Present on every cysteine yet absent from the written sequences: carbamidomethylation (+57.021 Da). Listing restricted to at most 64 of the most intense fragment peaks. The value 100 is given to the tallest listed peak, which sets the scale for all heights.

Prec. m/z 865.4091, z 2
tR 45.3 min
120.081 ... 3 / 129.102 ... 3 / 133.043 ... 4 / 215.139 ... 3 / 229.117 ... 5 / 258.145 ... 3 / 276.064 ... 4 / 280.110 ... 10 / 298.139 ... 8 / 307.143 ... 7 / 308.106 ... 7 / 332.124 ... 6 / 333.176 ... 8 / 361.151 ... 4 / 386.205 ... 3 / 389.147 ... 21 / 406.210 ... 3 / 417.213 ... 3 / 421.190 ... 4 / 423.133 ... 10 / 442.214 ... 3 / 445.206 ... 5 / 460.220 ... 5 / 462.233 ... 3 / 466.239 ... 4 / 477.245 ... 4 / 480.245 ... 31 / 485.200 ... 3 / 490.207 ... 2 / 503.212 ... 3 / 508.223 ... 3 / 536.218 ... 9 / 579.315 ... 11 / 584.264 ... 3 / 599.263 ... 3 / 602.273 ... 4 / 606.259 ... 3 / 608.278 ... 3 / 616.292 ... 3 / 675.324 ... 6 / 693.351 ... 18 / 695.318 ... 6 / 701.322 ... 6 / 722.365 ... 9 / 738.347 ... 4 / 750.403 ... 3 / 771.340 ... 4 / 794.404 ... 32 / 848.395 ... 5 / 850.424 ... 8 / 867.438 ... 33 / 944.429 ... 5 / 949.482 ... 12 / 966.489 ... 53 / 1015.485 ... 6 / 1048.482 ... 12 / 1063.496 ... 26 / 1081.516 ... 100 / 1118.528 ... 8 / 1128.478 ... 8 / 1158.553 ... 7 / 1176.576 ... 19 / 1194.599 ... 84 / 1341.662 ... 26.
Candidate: LDCFLDTATNVFGEK 99%
PTMs: only the fixed ones
Elemental formula: C76H116N18O26S
Error: +0.4 ppm
Intensity explained: 67%
Cleavages seen: 10 of 14
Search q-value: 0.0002
Stretches of unproven order: L1-D2, T7-A8, G13-K15
Fragment ions: 1081.52 = y10, 1194.60 = y11, 966.49 = y9, 794.40 = y7, 480.25 = y4, 1063.50 = y10-H2O, 1341.66 = y12, 389.15 = b3, 693.35 = y6, 579.32 = y5, 423.13 = internal DCF, 280.11 = internal CF-CO, 536.22 = b4, 333.18 = y3, 308.11 = internal CF, 229.12 = b2, 276.06 = internal DC, 361.15 = a3, 421.19 = internal CFL, 133.04 = immonium C(cam), 386.21 = internal ATNV, 120.08 = immonium F, 462.23 = y4-H2O, 508.22 = a4, 258.15 = y2-H2O, 129.10 = y1-H2O

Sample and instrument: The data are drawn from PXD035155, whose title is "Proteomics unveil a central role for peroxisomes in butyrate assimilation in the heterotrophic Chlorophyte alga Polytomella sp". The sample material stems from Polytomella sp. SAG 198.80. Sample conditions: strain: SAG 198.80; material: cells; medium: HBP medium with butyrate (1 gC/L); time: exponential growth phase. Cleavage enzyme: trypsin. Tandem mass spectra were obtained on Q Exactive HF.